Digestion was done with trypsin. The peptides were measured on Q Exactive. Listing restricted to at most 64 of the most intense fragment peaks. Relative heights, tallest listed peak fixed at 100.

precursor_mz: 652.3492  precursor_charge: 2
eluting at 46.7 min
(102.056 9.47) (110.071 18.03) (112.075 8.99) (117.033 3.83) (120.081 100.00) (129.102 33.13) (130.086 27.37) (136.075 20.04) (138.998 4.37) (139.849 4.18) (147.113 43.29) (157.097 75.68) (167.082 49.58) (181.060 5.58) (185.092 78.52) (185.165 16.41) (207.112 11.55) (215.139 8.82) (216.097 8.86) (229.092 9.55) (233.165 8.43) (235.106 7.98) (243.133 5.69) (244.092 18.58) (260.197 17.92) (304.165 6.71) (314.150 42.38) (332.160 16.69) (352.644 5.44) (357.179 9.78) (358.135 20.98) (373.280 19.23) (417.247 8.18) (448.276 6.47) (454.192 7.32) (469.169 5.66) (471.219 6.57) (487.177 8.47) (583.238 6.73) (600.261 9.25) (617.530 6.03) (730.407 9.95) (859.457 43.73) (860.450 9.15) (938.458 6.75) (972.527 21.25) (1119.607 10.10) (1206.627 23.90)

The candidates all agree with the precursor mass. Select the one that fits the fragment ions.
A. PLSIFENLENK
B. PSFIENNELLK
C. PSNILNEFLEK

(B)
Count of matched b and y ions: 2 for A, 10 for B and 4 for C.

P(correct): 0.99
Interpreted peaks:
102.056  immonium E
120.081  immonium F
129.102  y(1)-H2O
130.086  y(1)-NH3
147.113  y(1)
157.097  a(2)
167.082  b(2)-H2O
185.092  b(2)
207.112  internal SF-CO
215.139  internal IE-CO
216.097  internal EN-CO
229.092  internal NN
235.106  internal SF
243.133  internal IE
244.092  internal EN
260.197  y(2)
304.165  a(3)
314.150  b(3)-H2O
332.160  b(3)
357.179  internal IEN
358.135  internal ENN
373.280  y(3)
471.219  internal IENN
487.177  internal ENNE
730.407  y(6)
859.457  y(7)
972.527  y(8)
1119.607  y(9)
1206.627  y(10)